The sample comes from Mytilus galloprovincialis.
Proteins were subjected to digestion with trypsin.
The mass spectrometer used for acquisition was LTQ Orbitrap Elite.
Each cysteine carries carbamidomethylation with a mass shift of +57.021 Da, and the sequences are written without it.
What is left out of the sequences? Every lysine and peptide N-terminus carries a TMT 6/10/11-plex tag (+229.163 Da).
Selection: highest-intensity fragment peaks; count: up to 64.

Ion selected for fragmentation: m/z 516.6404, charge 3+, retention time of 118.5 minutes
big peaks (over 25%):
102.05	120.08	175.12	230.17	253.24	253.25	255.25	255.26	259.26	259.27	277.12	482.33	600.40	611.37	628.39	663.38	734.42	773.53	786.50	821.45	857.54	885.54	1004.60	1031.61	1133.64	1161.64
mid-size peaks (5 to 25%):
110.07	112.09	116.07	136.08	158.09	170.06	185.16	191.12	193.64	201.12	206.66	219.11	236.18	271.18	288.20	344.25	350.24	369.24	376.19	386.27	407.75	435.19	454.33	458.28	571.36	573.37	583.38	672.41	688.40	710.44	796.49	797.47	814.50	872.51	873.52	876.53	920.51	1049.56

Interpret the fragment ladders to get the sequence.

In neutral form, the 3+ precursor at m/z 516.6404 has a mass of 1546.899 Da.

Reading from the C-terminal end, the y series starts at water plus a proton (19.018):
y1 175.12: +156.10 = R
y2 288.20: +113.08 = L/I
y? 663.38: +375.18 = an unassigned stretch
y? 734.42: +71.04 = A
y? 821.45: +87.03 = S
y? 920.51: +99.06 = V
y? 1049.56: +129.05 = E
Taking the last y ion from MH+ leaves 498.35 = maybe L/I + R, after taking off the terminal +229.16; order not shown

From the N-terminus, the b series, with one proton (1.007) as its origin:
b1 386.27: +385.26 = R with the terminal +229.16
b3 628.39: +242.12 = maybe E + L/I, or N + Q; order not shown
b5 814.50: +186.11 = maybe S + V; order not shown
b6 885.54: +71.04 = A
b8 1161.64: +276.10 = maybe E + F; order not shown
From: last b ion; to: whole peptide (MH+ - H2O); difference: 368.26 = an unassigned stretch

b 386.27 plus y 1049.56 differs from the neutral mass plus two protons by 113.08 = L/I
b 1161.64 plus y 288.20 differs from the neutral mass plus two protons by 99.07 = V

Reading, N- to C-terminus: RLEVSA<gap 276.10>VLR (unresolved stretches are given as masses). Any L could be I.

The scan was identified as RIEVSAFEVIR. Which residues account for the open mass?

FE weighs 276.111, for the gap of 276.10.
Its calculated mass is 1546.903 Da, and the precursor gives 1546.899.

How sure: very strong, 99%
Ion assignments:
  175.12 y1+
  120.08 imm F
  611.37 b3-NH3+
  885.54 b6+
  821.45 y7+
  1161.64 b8+
  663.38 y5+
  600.40 a3+
  482.33 b2-NH3+
  1133.64 a8+
  628.39 b3+
  277.12 int(FE)
  857.54 a6+
  734.42 y6+
  102.05 imm E
  230.17 intact tag
  786.50 a5+
  271.18 y2-NH3+
  158.09 y1-NH3+
  797.47 b5-NH3+
  920.51 y8+
  1049.56 y9+
  710.44 b4-NH3+
  796.49 b5-H2O+
  191.12 int(AF-CO)
  435.19 int(SAFE)
  193.64 b1++
  407.75 b5++
  112.09 imm R-NH3
  288.20 y2+
  219.11 int(AF)
  386.27 b1+
  814.50 b5+
  376.19 int(FEV)